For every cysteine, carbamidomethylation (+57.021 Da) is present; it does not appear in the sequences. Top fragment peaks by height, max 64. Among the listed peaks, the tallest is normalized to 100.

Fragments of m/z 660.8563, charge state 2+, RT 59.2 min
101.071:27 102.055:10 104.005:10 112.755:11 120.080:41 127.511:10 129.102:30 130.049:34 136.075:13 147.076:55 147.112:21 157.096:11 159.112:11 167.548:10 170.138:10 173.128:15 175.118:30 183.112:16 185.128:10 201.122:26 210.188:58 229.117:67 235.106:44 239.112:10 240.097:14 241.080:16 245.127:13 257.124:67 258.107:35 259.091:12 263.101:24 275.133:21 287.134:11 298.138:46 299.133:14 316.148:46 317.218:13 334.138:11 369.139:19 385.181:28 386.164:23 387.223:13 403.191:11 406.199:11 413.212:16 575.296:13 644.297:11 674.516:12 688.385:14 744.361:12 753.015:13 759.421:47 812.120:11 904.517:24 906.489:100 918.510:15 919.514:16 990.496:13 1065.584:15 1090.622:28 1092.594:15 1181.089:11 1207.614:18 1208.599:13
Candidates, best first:
1. IDSVFALEEVAK: near certain, 99%
Formula: C60H97N13O20 | Matched intensity: 35% | Backbone bonds with an ion: 9 of 11 | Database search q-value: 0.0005 | Termini: one end was not made by the enzyme | Order not fixed by the main ion series: V10-A11
Identified fragments: 906.489: y8 | 229.117: b2 | 759.421: y7 | 316.148: b3 | 298.138: b3-H2O | 120.080: imm F | 129.102: y1-H2O | 201.122: a2 | 147.112: y1 | 1207.614: y11 | 1092.594: y10 | 688.385: y6 | 575.296: y5 | 317.218: y3 | 102.055: imm E

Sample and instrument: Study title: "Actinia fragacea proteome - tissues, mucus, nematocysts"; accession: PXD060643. Sample origin: Actinia fragacea. The sample: extract: SDT buffer protein extract, trypsin digest. For digestion, trypsin was used. Instrument = Q Exactive HF.